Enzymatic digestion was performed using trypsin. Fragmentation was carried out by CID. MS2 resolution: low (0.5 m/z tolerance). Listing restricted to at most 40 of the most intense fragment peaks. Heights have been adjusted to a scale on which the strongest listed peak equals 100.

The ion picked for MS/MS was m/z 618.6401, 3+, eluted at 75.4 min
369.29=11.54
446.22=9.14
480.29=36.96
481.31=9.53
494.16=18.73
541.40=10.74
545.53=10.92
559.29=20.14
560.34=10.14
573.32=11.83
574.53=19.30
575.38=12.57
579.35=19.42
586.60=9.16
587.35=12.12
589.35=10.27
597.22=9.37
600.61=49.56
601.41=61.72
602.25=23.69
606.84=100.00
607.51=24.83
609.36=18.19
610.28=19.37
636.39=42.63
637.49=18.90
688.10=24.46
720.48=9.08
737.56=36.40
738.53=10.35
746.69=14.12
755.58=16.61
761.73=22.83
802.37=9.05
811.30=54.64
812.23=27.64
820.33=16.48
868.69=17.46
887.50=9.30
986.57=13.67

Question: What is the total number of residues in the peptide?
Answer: Residues: 17.

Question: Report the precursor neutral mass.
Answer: Computed: 1852.898 Da. Method: (m/z − 1.00728) × 3.

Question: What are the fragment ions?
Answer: 480.29 (y4), 579.35 (y5 +V), 636.39 (y6 +G), 737.56 (y7 +T), 369.29 (y7(2+)), 541.40 (y10(2+) +NVM), 755.58 (y14(2+)), 573.32 (b5), 887.50 (b8 +TVN), 986.57 (b9 +V), 559.29 (b10(2+) +M), 688.10 (b13(2+) +TGV), 761.73 (b14(2+) +F), 481.31 (y4+i), 637.49 (y6+i), 738.53 (y7+i)

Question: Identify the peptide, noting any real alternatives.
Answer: NTELDTVNVMTGVFTGR 0.99

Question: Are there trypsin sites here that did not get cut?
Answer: None were missed.

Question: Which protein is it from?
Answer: Phosphoenolpyruvate carboxykinase (ATP) (pckA, A0A1M6AEM9, Butyrivibrio fibrisolvens), residues 43 to 59.